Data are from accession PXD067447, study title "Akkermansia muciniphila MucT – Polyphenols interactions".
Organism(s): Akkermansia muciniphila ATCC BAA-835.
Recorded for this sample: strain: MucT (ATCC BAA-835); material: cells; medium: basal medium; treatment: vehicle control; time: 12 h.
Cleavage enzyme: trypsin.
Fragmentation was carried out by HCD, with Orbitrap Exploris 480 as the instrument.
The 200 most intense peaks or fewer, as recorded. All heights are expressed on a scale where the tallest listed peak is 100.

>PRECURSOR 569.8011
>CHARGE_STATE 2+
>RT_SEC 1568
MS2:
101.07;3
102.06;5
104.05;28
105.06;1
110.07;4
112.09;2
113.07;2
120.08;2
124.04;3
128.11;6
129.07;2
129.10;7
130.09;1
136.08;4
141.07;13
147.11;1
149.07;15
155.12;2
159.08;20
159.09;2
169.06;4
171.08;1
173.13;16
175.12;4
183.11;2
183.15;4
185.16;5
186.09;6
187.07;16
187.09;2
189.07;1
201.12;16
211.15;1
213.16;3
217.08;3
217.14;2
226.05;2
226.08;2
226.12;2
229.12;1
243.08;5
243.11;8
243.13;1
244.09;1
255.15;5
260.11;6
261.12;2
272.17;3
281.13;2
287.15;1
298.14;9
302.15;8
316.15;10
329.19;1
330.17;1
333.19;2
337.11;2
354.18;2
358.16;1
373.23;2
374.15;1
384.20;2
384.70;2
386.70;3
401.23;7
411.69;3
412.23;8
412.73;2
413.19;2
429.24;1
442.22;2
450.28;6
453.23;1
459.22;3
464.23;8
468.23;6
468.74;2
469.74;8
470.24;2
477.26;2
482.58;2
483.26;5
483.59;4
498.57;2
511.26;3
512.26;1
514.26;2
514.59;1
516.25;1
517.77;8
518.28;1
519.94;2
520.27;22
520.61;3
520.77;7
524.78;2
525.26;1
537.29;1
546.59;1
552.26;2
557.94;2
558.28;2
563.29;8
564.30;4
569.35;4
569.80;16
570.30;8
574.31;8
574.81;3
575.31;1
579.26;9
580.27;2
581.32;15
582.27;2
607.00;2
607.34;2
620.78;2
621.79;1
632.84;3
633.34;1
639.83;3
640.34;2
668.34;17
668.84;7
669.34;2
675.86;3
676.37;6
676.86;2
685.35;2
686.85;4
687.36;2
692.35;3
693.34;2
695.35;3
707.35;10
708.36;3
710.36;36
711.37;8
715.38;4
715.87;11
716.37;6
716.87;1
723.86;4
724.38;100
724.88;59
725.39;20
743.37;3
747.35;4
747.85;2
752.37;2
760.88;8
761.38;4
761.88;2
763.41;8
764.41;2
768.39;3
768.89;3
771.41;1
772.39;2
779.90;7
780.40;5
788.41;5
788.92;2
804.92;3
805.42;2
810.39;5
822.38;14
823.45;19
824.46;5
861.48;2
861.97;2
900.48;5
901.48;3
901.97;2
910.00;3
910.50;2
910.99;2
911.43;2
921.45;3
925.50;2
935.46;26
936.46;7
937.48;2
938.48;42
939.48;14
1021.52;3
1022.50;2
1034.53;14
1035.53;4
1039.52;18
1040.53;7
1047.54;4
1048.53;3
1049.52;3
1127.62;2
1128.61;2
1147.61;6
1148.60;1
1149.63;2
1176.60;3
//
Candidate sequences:
#1 VTDIEMFRK (prob. 99%)
Modifications: none
Error: +2.1 ppm
Intensity explained: 32%
Backbone bonds with an ion: 7 of 8
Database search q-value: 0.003
Source protein: Elongation factor Tu (tuf, B2UQY9)
Organism: Akkermansia muciniphila
Specificity: one end was not made by the enzyme
Interpreted peaks: 147.11 (y1), 450.28 (y3), 581.32 (y4), 710.36 (y5), 823.45 (y6), 412.23 (y6^2), 938.48 (y7), 469.74 (y7^2), 1039.52 (y8), 520.27 (y8^2), 201.12 (b2), 316.15 (b3), 429.24 (b4), 558.28 (b5), 129.10 (y1-H2O), 130.09 (y1-NH3), 692.35 (y5-H2O), 693.34 (y5-NH3), 921.45 (y7-NH3), 1022.50 (y8-NH3), 511.26 (y8-H2O^2), 183.11 (b2-H2O), 298.14 (b3-H2O), 173.13 (a2), 569.80 (precursor^2), 330.17 (int TDI), 358.16 (int DIE), 102.06 (E immonium), 104.05 (M immonium), 112.09 (R-NH3 immonium), 120.08 (F immonium), 105.06 (M immonium+i), 412.73 (y6^2+i), 470.24 (y7^2+i), 520.77 (y8^2+i), 570.30 (precursor^2+i), 711.37 (y5+i), 824.46 (y6+i), 939.48 (y7+i), 1040.53 (y8+i)